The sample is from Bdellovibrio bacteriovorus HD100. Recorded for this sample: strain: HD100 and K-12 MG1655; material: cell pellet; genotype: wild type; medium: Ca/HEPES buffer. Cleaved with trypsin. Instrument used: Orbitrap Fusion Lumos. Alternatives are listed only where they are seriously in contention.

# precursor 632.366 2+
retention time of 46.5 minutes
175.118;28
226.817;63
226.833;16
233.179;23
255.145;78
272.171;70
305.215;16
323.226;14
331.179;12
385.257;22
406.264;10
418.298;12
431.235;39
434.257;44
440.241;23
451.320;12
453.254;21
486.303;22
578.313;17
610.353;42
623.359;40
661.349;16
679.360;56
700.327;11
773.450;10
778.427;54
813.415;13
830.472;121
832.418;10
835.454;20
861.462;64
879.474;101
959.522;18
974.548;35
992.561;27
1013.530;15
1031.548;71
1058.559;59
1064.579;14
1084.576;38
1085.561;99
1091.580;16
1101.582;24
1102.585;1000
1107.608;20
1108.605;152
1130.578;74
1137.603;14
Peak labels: y1 at 175.118; y2 at 272.171; y3 at 385.257; y4 at 486.303; y7 at 773.450; y8 at 830.472; b1 at 434.257; b3 at 578.313; b4 at 679.360; b5 at 778.427; b6 at 879.474; b7 at 992.561; y2-NH3 at 255.145; b4-H2O at 661.349; b6-H2O at 861.462; b7-H2O at 974.548; a1 at 406.264; precursor-H2O(2+) at 623.359; cleaved tag at 305.215
Proposed peptide: [+304.2071]-EGSTVTIPR
Reliability: very high
Molecular formula: C48[13C]7H95N13[15N]2O18
Calculated mass: 1262.7155 Da
Intensity explained: 30%
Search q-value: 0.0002
Source protein: Lipoprotein (Bd0998, Q6MP66)
Location: 222-230
Protein's organism: Bdellovibrio bacteriovorus
Precursor neutral mass: 1262.717 Da
Residues whose order the peaks leave open: none